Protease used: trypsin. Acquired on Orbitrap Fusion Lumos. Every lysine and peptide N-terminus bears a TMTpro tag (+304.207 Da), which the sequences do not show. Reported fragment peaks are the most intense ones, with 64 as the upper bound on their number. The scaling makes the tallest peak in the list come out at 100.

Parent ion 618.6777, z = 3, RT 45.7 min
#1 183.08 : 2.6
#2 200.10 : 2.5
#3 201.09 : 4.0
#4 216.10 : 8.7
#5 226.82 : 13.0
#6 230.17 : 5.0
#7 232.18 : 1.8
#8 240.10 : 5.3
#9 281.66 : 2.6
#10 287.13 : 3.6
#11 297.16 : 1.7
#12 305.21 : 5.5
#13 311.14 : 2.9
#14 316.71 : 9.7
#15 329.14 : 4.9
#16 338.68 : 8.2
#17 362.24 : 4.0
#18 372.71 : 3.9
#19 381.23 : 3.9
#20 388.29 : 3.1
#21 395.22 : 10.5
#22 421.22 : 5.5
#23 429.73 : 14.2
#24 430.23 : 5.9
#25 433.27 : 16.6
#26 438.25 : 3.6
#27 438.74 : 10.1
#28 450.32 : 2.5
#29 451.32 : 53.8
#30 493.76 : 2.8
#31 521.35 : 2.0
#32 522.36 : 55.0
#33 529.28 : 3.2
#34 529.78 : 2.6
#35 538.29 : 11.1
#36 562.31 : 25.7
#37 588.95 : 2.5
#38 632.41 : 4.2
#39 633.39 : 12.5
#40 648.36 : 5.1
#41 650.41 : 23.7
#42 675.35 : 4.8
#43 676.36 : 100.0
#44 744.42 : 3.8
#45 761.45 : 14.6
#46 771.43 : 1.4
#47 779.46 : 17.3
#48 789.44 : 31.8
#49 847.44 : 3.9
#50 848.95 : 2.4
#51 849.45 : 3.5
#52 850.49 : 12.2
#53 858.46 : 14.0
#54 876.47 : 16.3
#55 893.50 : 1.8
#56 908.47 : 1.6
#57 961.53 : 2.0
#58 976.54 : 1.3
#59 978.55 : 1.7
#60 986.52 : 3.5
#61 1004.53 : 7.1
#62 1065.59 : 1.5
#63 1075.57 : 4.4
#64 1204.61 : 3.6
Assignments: 183.08 int. AE-H2O, 200.10 int. QA, 201.09 int. AE, 216.10 int. SQ, 287.13 int. SQA, 305.21 cleaved tag, 311.14 int. QAE-H2O, 329.14 int. QAE, 362.24 b(1), 381.23 y(4)-H2O(2+), 433.27 b(2), 451.32 y(1), 522.36 y(2), 562.31 b(3), 632.41 y(3)-H2O, 633.39 y(3)-NH3, 648.36 a(4), 650.41 y(3), 676.36 b(4), 761.45 y(4)-H2O, 771.43 b(5)-H2O, 779.46 y(4), 789.44 b(5), 850.49 y(5), 858.46 b(6)-H2O, 876.47 b(6), 961.53 y(6)-NH3, 976.54 a(7), 978.55 y(6), 986.52 b(7)-H2O, 1004.53 b(7), 1065.59 y(7), 1075.57 b(8), 1204.61 b(9)
Candidates:
#1 GAENISQAEQAK, 0.99
Elemental formula: C66[13C]14H134N18[15N]4O27
Cleavages seen: 11 of 11
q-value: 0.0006
Observed mass: 1853.011 Da
Order not shown by the fragments: none